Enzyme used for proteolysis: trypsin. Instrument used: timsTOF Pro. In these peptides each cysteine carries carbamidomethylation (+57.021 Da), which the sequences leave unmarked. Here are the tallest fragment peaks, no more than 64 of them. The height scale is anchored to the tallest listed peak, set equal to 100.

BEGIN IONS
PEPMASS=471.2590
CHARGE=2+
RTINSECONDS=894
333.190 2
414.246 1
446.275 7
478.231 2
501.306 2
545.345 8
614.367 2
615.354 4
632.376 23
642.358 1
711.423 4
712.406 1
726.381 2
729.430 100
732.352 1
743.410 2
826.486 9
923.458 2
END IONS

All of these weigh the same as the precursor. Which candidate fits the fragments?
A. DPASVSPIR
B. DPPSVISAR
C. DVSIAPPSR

B - DPPSVISAR. Compare the matched b and y ions: 2 for A, 6 for B and 1 for C.

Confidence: near certain
Peak assignments: 333.190 y3; 446.275 y4; 478.231 b5-H2O; 545.345 y5; 614.367 y6-H2O; 615.354 y6-NH3; 632.376 y6; 711.423 y7-H2O; 712.406 y7-NH3; 729.430 y7; 826.486 y8